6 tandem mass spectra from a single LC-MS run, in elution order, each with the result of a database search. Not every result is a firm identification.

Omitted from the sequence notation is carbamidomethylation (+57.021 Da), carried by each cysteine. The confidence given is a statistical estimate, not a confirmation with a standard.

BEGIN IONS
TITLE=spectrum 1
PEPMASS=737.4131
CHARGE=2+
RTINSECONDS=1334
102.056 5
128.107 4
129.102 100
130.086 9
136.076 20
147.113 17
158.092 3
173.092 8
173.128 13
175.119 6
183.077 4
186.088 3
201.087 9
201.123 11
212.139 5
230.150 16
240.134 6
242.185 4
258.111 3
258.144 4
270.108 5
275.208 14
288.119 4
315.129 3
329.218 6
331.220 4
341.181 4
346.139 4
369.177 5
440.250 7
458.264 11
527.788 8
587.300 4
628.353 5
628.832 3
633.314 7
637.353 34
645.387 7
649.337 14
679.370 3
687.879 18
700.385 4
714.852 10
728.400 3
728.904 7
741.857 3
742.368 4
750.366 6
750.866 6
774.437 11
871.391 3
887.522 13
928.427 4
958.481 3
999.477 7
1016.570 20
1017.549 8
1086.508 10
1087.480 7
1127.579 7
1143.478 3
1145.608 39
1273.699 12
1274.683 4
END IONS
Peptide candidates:
1. VTKEEIEEQLKK 99%
Molecular formula: C64H112N16O23 | Theoretical neutral mass: 1472.8086 Da | Precursor mass error: +2.0 ppm
Peak annotations:
m/z 102.06: E immonium
m/z 129.10: y1-H2O
m/z 130.09: y1-NH3
m/z 147.11: y1
m/z 173.13: a2
m/z 201.12: b2
m/z 212.14: int. TK-H2O
m/z 230.15: int. TK
m/z 240.13: int. KE-H2O
m/z 242.19: int. LK
m/z 258.11: int. EQ
m/z 258.14: int. KE
m/z 275.21: y2
m/z 329.22: b3
m/z 440.25: b4-H2O
m/z 458.26: b4
m/z 587.30: b5
m/z 628.35: y10-H2O(2+)
m/z 628.83: y10-NH3(2+)
m/z 637.35: y10(2+)
m/z 645.39: y5
m/z 679.37: y11-NH3(2+)
m/z 687.88: y11(2+)
m/z 700.39: b6
m/z 728.40: p-H2O(2+)
m/z 728.90: p-NH3(2+)
m/z 774.44: y6
m/z 887.52: y7
m/z 958.48: b8
m/z 1016.57: y8
m/z 1145.61: y9
m/z 1273.70: y10

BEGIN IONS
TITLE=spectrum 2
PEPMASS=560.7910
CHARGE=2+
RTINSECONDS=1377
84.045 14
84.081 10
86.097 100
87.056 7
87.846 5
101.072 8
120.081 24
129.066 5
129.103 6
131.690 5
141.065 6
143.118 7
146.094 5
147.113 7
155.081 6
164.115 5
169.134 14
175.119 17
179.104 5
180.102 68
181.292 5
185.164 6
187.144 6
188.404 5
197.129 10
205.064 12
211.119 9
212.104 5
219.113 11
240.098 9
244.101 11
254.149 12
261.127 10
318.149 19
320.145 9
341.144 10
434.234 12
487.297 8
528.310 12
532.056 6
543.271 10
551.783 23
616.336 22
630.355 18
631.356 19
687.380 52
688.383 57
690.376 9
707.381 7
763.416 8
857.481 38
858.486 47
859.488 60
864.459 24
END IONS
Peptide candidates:
1. QQTFEQALR 99%
Molecular formula: C48H77N15O16 | Theoretical neutral mass: 1119.5673 Da | Precursor mass error: +0.2 ppm
Peak annotations:
m/z 84.05: E-H2O immonium
m/z 86.10: L/I immonium
m/z 101.07: a1
m/z 120.08: F immonium
m/z 175.12: y1
m/z 240.10: b2-NH3
m/z 341.14: b3-NH3
m/z 487.30: y4
m/z 551.78: p-H2O(2+)
m/z 616.34: y5
m/z 763.42: y6
m/z 864.46: y7
Probable second peptide in the scan: IM[+15.9949]GIGPVASTR, 2+, precursor 559.31. Ions: b2 261.13, b3 318.15, y4 434.23, y6 630.36, y7 687.38, y9 857.48

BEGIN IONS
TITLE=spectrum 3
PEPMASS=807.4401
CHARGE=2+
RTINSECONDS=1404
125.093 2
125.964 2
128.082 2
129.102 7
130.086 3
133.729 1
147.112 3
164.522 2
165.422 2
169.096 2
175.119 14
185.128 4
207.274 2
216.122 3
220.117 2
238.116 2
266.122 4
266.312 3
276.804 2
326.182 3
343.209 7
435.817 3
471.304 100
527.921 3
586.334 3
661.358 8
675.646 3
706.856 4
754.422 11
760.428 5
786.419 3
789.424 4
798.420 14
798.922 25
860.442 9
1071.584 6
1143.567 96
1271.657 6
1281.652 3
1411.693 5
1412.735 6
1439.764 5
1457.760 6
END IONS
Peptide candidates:
1. LAMGMSLRPADKPAR 90%
Molecular formula: C68H120N22O19S2 | Theoretical neutral mass: 1612.8542 Da | Precursor mass error: +7.1 ppm
Peak annotations:
m/z 169.10: int. PA
m/z 175.12: y1
m/z 185.13: b2
m/z 326.18: y3-NH3
m/z 343.21: y3
m/z 471.30: y4
m/z 586.33: y5
m/z 706.86: y13-NH3(2+)
m/z 754.42: y7
m/z 798.42: p-H2O(2+)
m/z 798.92: p-NH3(2+)
m/z 860.44: b8
m/z 1143.57: b11
m/z 1271.66: b12
m/z 1439.76: b14

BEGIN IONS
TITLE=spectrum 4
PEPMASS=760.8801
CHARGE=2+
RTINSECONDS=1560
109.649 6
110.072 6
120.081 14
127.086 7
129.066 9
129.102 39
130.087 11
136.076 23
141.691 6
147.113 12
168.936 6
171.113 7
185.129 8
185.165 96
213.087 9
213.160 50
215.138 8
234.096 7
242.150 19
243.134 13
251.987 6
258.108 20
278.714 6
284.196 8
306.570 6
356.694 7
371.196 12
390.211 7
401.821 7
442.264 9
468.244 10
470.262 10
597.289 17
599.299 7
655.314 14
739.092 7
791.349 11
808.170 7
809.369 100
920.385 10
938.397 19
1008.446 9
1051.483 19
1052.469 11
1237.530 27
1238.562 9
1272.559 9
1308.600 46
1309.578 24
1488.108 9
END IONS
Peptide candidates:
1. IVAGELEPDEGTYK 99%
Molecular formula: C67H105N15O25 | Theoretical neutral mass: 1519.7406 Da | Precursor mass error: +3.3 ppm
Peak annotations:
m/z 129.07: int. AG
m/z 129.10: y1-H2O
m/z 130.09: y1-NH3
m/z 136.08: Y immonium
m/z 147.11: y1
m/z 171.11: int. VA
m/z 185.17: a2
m/z 213.09: int. PD
m/z 213.16: b2
m/z 215.14: int. EL-CO
m/z 243.13: int. EL
m/z 258.11: int. AGE
m/z 284.20: b3
m/z 371.20: int. AGEL
m/z 442.26: a5
m/z 468.24: y4
m/z 470.26: b5
m/z 597.29: y5
m/z 791.35: y7-H2O
m/z 809.37: y7
m/z 920.39: y8-H2O
m/z 938.40: y8
m/z 1051.48: y9
m/z 1308.60: y12

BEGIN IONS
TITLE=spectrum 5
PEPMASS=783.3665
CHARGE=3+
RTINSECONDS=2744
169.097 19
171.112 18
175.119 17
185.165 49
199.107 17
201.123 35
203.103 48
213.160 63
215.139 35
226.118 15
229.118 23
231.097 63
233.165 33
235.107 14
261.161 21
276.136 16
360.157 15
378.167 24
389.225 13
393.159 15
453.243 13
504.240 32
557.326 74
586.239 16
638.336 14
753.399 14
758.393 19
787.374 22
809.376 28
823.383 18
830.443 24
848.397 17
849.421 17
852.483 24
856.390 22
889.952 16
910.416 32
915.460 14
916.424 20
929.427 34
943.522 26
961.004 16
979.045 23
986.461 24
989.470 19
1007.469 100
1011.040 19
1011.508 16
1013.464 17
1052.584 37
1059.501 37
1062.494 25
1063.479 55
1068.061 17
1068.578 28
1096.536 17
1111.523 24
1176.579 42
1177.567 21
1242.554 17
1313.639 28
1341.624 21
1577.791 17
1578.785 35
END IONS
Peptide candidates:
1. TEFLFMDRDSVPTEEEQFK 90%
Molecular formula: C104H154N24O36S | Theoretical neutral mass: 2347.0678 Da | Precursor mass error: +4.2 ppm
Peak annotations:
m/z 203.10: a2
m/z 231.10: b2
m/z 360.16: b3-H2O
m/z 378.17: b3
m/z 504.24: y8(2+)
m/z 586.24: int. PTEEE
m/z 809.38: y6
m/z 910.42: y7
m/z 929.43: y15(2+)
m/z 989.47: y8-H2O
m/z 1007.47: y8
m/z 1059.50: y17(2+)
m/z 1242.55: b10
m/z 1341.62: b11

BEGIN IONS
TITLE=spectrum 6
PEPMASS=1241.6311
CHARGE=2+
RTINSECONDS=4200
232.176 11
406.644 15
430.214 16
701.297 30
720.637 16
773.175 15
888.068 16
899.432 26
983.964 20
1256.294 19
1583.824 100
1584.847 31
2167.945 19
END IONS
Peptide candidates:
1. AGDPM[+15.9949]NVVVPTGNFGNILAAFYAK 60%
Peak annotations:
m/z 701.30: b7
m/z 899.43: b9
m/z 1583.82: y15

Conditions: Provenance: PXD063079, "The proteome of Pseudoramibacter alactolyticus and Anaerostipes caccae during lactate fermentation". The study covers Anaerostipes caccae and Pseudoramibacter alactolyticus. Sample details: material: cells; time: mid-exponential phase. Digested with trypsin. The spectra come from Q Exactive, and fragmentation was by HCD.